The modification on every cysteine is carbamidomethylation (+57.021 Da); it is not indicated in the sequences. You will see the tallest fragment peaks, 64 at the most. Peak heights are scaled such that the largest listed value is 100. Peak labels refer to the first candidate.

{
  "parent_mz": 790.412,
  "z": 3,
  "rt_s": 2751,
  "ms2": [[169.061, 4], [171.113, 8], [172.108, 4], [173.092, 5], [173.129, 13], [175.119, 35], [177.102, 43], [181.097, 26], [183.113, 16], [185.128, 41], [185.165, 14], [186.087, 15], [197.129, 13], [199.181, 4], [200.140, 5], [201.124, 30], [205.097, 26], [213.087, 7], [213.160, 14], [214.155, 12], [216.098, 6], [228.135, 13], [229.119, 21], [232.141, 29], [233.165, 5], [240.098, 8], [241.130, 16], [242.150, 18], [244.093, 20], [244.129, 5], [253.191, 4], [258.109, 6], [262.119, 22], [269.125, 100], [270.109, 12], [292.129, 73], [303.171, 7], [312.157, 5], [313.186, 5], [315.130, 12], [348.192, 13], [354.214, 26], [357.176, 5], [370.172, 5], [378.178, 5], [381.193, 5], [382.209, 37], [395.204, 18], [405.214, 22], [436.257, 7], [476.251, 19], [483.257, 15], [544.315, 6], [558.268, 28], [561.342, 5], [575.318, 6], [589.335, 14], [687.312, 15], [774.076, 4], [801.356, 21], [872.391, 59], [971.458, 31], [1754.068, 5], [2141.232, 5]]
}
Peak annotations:
m/z 175.12: y1
m/z 232.14: y2
m/z 395.20: y3
m/z 558.27: y4
m/z 687.31: y5
m/z 801.36: y6
m/z 872.39: y7
m/z 971.46: y8
m/z 185.13: b2
m/z 348.19: b3
m/z 476.25: b4
m/z 589.34: b5
m/z 378.18: y3-NH3
m/z 561.34: a5
m/z 269.13: internal PGN
m/z 315.13: internal ANE
m/z 370.17: internal TPGN
m/z 382.21: internal PGNL
m/z 405.21: internal LYQ
Peptide: ALYQIVEVTPGNLVANEYYGR, probability 0.99
Calculated monoisotopic mass: 2368.2063 Da; Intensity explained: 46%; Backbone bonds with an ion: 12 of 20; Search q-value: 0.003; Observed mass: 2368.214 Da; Termini: one end was not made by the enzyme; Order taken from the database: A1-L2, V6-L13

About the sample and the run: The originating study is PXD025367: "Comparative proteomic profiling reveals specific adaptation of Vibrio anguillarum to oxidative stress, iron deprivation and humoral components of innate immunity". Taxon: Vibrio anguillarum. Enzyme used for proteolysis: trypsin. Instrument: Q Exactive, HCD.